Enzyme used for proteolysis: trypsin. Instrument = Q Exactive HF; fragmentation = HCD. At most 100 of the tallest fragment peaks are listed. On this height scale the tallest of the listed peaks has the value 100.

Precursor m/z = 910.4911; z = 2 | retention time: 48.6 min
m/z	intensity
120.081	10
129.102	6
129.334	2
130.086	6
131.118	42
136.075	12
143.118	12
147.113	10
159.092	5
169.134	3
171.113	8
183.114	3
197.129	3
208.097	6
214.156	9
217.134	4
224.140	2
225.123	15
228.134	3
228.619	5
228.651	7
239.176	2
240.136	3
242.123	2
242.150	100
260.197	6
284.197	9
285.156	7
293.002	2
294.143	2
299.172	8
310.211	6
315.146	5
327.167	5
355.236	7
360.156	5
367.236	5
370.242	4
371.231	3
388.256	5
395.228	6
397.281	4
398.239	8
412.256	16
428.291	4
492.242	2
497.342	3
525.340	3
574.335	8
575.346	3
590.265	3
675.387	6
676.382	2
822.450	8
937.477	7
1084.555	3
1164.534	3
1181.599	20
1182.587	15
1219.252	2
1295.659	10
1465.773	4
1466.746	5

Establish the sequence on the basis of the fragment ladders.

For the precursor at m/z 910.4911 in charge state 2+, the neutral mass is 1818.968 Da.

y-ion ladder, read starting at the C-terminus, from H2O plus a proton (19.018):
y1 147.113: +128.095 = K
y2 260.197: +113.084 = L/I
y3 388.256: +128.059 = Q
y4 574.335: +186.079 = W
y5 675.387: +101.052 = T
y6 822.450: +147.063 = F
y7 937.477: +115.027 = D
y8 1084.555: +147.078 = F
y9 1181.599: +97.044 = P
From: last y ion; to: whole peptide (MH+); difference: 638.38 = a stretch of undetermined residues

b series from the N-terminal end, starting value H+ (1.007):
b2 242.150: +241.143 = maybe L/I + Q; order not shown
b3 355.236: +113.086 = L/I
b4 412.256: +57.020 = G
b5 525.340: +113.084 = L/I

b 525.340 plus y 1181.599 differs from the neutral mass plus two protons by 114.04 = N

These singly charged ions give only part of the sequence: <gap 241.143>LGLNPFDFTWQLK. Any L could be I.

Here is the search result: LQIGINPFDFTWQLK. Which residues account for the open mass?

LQ weighs 241.143, for the gap of 241.143.
Its calculated mass is 1818.967 Da, and the precursor gives 1818.968.

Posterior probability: 0.99
Annotation: {"242.150": "b2", "1181.599": "y9", "412.256": "b4", "225.123": "b2-NH3", "143.118": "int. IG-CO", "147.113": "y1", "120.081": "F immonium", "214.156": "a2", "284.197": "int. IGI", "398.239": "int. IGIN", "822.450": "y6", "171.113": "int. IG", "574.335": "y4", "299.172": "int. QIG", "355.236": "b3", "285.156": "int. GIN", "937.477": "y7", "675.387": "y5", "395.228": "b4-NH3", "129.102": "y1-H2O", "260.197": "y2", "130.086": "y1-NH3", "360.156": "int. PFD", "388.256": "y3", "159.092": "W immonium", "315.146": "int. WQ", "370.242": "y3-H2O", "497.342": "a5", "228.134": "int. IN", "371.231": "y3-NH3", "525.340": "b5", "1084.555": "y8", "224.140": "b2-H2O"}